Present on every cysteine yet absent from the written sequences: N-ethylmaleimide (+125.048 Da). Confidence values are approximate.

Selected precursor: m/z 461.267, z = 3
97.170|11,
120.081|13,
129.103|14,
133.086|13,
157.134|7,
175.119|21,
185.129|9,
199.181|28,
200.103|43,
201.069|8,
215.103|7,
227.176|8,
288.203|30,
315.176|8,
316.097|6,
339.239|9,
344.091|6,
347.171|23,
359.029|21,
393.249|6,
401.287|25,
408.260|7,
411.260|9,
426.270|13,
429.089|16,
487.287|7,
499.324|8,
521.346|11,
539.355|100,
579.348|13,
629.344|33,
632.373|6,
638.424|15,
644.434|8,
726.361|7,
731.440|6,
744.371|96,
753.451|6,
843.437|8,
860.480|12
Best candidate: KPLSLVDCLLR
Probability correct: 0.99
Molecular formula: C62H108N16O17S
Explained intensity: 65%
Bond coverage: 8 of 10
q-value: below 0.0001
Protein: Short stop, isoform H (shot, A1Z9J3)
Taxon: Drosophila melanogaster
Neutral mass: 1380.779 Da
Stretches of unproven order: K1-L3
Annotation: y1 +R (175.119), y2 +L (288.203), y3 +L (401.287), y4 +C (629.344), y4++ (315.176), y5 +D (744.371), y6 +V (843.437), b3 +KPL (339.239), b4 +S (426.270), b5 +L (539.355), b6 +V (638.424), b7 +D (753.451), y5-H2O (726.361), b4-H2O (408.260), b5-H2O (521.346), internal-LL-CO (199.181), internal-VD (215.103), internal-LL (227.176), internal-DC-CO (316.097), internal-DC (344.091), internal-PLSL (411.260)

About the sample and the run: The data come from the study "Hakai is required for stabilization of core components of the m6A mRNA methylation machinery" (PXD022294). The sample was prepared from Drosophila melanogaster. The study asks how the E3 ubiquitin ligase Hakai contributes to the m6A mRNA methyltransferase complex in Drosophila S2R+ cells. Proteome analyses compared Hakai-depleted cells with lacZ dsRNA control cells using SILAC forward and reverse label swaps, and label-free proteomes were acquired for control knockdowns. Proteolytic enzyme: trypsin. Fragmentation: HCD; instrument: Q Exactive Plus.